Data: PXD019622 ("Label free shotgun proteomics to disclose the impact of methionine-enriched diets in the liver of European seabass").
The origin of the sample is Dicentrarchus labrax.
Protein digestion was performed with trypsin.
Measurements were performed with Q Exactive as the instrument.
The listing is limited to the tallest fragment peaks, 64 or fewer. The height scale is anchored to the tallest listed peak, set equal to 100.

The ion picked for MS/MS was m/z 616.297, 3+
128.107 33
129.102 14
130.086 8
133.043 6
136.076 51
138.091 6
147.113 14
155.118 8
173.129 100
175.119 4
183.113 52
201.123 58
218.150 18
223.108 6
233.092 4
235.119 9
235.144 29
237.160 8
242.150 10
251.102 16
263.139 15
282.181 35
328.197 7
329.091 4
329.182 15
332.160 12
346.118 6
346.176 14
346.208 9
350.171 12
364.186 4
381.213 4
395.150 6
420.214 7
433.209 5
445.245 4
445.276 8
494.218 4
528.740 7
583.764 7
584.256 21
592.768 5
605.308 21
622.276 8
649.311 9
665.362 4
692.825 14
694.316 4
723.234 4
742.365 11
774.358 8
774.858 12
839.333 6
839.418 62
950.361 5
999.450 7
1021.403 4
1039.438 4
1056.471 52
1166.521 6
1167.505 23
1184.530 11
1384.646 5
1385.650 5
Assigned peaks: 147.113 -> y1 | 218.150 -> y2 | 346.208 -> y3 | 445.276 -> y4 | 605.308 -> y5 | 742.365 -> y6 | 839.418 -> y7 | 420.214 -> y7++ | 999.450 -> y8 | 1056.471 -> y9 | 528.740 -> y9++ | 1184.530 -> y10 | 592.768 -> y10++ | 649.311 -> y11++ | 1384.646 -> y12 | 692.825 -> y12++ | 774.358 -> y13++ | 201.123 -> b2 | 129.102 -> y1-H2O | 130.086 -> y1-NH3 | 328.197 -> y3-H2O | 329.182 -> y3-NH3 | 1039.438 -> y9-NH3 | 1167.505 -> y10-NH3 | 584.256 -> y10-NH3++ | 183.113 -> b2-H2O | 282.181 -> b3-H2O | 445.245 -> b4-H2O | 173.129 -> a2 | 223.108 -> int. YS-CO | 233.092 -> int. YS-H2O | 235.119 -> int. PH | 235.144 -> int. VY-CO | 242.150 -> int. IQ | 251.102 -> int. YS | 263.139 -> int. VY | 332.160 -> int. VYS-H2O | 346.118 -> int. QGC[Carbamidomethyl] | 346.176 -> int. TVY-H2O | 350.171 -> int. VYS | 364.186 -> int. TVY | 395.150 -> int. C[Carbamidomethyl]PH | 494.218 -> int. PHC[Carbamidomethyl]V | 622.276 -> int. PHC[Carbamidomethyl]VQ | 133.043 -> C(cam) immonium | 136.076 -> Y immonium | 774.858 -> y13++ 13C | 1385.650 -> y12 13C
Candidates:
1) VTVYSIQGC[Carbamidomethyl]PHC[Carbamidomethyl]VQAK [90%]
Elemental formula: C79H127N23O24S2 | Explained intensity: 88% | Bonds covered: 14 of 15 | From protein: DEP domain-containing protein (zgc:152951, A0A8C4DD34) | Position in protein: 12-27 | Species: Dicentrarchus labrax | Order not shown by the fragments: V1-T2